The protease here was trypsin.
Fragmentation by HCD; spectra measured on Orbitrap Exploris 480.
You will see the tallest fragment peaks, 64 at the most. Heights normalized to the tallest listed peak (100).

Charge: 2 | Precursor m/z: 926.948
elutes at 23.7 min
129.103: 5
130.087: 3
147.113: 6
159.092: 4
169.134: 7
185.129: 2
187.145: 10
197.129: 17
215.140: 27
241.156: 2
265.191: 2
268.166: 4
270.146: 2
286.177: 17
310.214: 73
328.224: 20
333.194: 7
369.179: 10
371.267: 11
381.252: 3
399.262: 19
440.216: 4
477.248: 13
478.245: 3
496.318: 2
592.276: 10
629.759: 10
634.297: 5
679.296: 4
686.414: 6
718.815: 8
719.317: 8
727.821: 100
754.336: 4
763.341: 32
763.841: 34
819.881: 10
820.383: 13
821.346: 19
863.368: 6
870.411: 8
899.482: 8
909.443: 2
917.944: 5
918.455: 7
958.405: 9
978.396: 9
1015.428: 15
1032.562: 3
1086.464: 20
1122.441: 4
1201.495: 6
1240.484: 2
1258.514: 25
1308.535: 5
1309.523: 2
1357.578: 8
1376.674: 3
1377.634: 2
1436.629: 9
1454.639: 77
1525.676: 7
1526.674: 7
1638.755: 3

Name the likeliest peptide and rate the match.
ITLAPVGDAGHGGDDGSWK (confidence 0.99)

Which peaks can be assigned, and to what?
147.113 [y1]; 333.194 [y2]; 477.248 [y4]; 592.276 [y5]; 821.346 [y8]; 958.405 [y9]; 1015.428 [y10]; 1086.464 [y11]; 1201.495 [y12]; 1258.514 [y13]; 629.759 [y13²⁺]; 1357.578 [y14]; 679.296 [y14²⁺]; 1454.639 [y15]; 727.821 [y15²⁺]; 1525.676 [y16]; 763.341 [y16²⁺]; 1638.755 [y17]; 819.881 [y17²⁺]; 870.411 [y18²⁺]; 215.140 [b2]; 328.224 [b3]; 399.262 [b4]; 496.318 [b5]; 129.103 [y1-H2O]; 130.087 [y1-NH3]; 1436.629 [y15-H2O]; 718.815 [y15-H2O²⁺]; 754.336 [y16-H2O²⁺]; 197.129 [b2-H2O]; 310.214 [b3-H2O]; 381.252 [b4-H2O]; 187.145 [a2]; 371.267 [a4]; 917.944 [precursor-H2O²⁺]; 185.129 [LA internal]; 268.166 [APV internal]; 286.177 [TLA internal]; 369.179 [PVGD internal]; 440.216 [PVGDA internal]; 159.092 [imm. W]; 719.317 [y15-H2O²⁺ 13C]; 763.841 [y16²⁺ 13C]; 820.383 [y17²⁺ 13C]; 1526.674 [y16 13C]

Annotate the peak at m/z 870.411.
Identity of m/z 870.411: y18²⁺ - the last 18 residues (TLAPVGDAGHGGDDGSWK), charge 2+.